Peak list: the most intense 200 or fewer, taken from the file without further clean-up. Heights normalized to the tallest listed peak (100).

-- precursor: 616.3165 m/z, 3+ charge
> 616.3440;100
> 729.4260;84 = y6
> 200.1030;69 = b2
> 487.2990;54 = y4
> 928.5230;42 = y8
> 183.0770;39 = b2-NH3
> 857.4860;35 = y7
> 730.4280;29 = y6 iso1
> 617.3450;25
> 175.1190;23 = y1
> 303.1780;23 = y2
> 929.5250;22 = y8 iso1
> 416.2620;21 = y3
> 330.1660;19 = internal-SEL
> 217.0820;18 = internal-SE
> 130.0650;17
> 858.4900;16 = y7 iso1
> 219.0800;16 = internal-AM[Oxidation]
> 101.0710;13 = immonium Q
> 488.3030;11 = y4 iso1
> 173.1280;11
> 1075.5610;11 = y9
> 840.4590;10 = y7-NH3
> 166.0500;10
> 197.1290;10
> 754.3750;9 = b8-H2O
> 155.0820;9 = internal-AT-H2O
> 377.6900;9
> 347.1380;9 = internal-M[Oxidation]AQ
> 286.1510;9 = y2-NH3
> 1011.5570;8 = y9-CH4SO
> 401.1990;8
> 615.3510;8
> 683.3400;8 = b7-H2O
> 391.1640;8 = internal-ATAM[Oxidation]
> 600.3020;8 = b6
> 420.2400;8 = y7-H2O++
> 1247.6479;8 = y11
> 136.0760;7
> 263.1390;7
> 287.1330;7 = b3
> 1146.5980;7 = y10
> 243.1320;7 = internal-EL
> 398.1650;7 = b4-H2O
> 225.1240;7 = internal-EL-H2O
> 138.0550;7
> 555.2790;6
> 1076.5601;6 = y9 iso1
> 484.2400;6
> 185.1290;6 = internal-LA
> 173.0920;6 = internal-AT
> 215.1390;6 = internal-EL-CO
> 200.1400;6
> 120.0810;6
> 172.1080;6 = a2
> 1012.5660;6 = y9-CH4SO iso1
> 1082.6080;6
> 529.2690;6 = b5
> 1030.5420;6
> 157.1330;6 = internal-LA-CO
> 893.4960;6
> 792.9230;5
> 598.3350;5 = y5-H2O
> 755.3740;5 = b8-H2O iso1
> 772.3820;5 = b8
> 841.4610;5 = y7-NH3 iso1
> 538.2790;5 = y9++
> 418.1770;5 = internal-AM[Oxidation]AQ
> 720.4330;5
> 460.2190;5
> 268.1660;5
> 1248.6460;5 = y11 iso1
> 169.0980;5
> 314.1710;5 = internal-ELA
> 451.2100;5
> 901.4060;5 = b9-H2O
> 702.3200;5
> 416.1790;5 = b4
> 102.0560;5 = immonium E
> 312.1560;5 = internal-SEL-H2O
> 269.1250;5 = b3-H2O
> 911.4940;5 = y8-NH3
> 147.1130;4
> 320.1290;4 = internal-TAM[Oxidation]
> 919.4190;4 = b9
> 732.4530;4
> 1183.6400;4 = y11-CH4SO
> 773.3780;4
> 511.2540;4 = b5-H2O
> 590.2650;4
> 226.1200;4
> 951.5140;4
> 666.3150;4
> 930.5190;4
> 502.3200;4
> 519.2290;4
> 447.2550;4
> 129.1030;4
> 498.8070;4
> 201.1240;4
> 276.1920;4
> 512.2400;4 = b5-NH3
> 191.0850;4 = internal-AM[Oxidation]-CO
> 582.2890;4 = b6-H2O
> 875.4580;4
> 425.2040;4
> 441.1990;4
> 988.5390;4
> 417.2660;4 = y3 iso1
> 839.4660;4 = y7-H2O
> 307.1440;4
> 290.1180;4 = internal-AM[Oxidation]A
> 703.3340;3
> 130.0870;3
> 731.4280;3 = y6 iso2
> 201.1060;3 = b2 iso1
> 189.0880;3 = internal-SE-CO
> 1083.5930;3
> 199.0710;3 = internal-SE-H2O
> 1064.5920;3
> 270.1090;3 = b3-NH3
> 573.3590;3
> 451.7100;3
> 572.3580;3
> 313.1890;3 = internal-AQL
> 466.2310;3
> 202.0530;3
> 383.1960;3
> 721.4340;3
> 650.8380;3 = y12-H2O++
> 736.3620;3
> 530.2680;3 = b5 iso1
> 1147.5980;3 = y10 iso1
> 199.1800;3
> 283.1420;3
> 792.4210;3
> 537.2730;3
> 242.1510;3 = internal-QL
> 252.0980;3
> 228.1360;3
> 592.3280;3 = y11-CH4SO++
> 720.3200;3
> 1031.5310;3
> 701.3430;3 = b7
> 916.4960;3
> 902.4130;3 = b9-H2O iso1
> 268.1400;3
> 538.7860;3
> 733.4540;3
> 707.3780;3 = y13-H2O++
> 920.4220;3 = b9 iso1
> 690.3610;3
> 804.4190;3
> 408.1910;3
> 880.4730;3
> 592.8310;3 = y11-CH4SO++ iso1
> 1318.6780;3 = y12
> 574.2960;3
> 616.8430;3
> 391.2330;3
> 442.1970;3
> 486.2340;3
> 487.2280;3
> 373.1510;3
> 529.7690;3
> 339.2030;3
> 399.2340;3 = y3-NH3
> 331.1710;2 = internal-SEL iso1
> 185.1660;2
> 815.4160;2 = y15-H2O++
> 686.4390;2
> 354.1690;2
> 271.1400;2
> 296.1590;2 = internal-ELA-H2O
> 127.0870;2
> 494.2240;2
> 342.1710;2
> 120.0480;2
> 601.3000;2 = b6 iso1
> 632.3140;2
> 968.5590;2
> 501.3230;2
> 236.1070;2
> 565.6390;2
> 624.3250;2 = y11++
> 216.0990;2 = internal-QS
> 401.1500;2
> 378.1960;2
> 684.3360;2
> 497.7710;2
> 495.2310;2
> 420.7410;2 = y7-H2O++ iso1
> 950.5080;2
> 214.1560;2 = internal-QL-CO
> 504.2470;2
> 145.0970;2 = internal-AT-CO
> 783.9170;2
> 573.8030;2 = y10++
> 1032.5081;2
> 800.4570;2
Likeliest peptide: AQSELATAM[Oxidation]AQLEAIQR 99%
Mods: oxidation on M9
Formula: C76H131N23O28S
Monoisotopic mass: 1845.9255 Da
Mass error: +1.2 ppm
From protein: ATP synthase epsilon chain (atpC, Q2STF0)
Position in protein: 117-133
Neutral mass: 1845.928 Da
Stretches of unproven order: A1-Q2, L12-E13

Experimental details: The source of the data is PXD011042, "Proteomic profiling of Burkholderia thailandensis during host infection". Species in the dataset: Homo sapiens and Burkholderia thailandensis. Sample details: extract: total lysate (input); fraction: gel band 10. Protein digestion was performed with trypsin. MS used: Q Exactive.